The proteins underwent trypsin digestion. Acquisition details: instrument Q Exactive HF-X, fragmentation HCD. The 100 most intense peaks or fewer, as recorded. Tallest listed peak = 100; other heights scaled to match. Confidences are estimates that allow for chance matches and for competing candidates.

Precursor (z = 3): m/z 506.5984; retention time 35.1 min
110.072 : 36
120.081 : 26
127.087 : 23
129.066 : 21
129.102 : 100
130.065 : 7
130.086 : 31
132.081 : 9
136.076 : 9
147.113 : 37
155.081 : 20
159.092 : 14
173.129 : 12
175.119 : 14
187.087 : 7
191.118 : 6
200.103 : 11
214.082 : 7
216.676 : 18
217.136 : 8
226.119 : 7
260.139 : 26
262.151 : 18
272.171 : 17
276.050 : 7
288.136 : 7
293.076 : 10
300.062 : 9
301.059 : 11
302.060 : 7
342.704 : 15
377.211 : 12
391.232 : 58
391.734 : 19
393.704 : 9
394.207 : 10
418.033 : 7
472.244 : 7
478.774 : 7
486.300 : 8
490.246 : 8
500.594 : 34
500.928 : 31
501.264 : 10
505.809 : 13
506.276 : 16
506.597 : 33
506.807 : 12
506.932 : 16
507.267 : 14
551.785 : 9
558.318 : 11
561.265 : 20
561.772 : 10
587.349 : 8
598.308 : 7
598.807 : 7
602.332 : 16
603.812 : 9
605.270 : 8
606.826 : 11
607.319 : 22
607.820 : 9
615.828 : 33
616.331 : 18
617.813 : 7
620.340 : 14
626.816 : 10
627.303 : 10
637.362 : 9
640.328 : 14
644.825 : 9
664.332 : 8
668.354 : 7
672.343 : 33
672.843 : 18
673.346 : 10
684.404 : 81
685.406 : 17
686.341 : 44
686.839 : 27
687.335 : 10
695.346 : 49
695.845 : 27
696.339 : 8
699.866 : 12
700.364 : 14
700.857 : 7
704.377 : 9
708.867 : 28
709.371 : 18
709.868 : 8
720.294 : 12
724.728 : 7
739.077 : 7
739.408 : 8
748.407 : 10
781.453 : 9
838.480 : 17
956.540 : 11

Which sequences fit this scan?
TWDRFQMRIHK
Match probability: 99%

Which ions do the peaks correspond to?
mz,ion
147.113,y1
684.404,y5
342.704,y5^2
558.318,y8^2
615.828,y9^2
708.867,y10^2
288.136,b2
561.265,b8^2
617.813,b9^2
686.341,b10^2
129.102,y1-H2O
130.086,y1-NH3
606.826,y9-H2O^2
607.319,y9-NH3^2
699.866,y10-H2O^2
700.364,y10-NH3^2
260.139,a2
500.594,parent-H2O^3
506.597,parent^3
110.072,immonium H
120.081,immonium F
159.092,immonium W
500.928,parent-H2O^3 13C
501.264,parent-H2O^3 13C2
506.932,parent^3 13C
507.267,parent^3 13C2
561.772,b8^2 13C
607.820,y9-NH3^2 13C
616.331,y9^2 13C
685.406,y5 13C
686.839,b10^2 13C
687.335,b10^2 13C2
709.371,y10^2 13C
709.868,y10^2 13C2

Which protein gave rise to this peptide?
Small ribosomal subunit protein uS10 (Rps20, P60867), residues 76 to 86.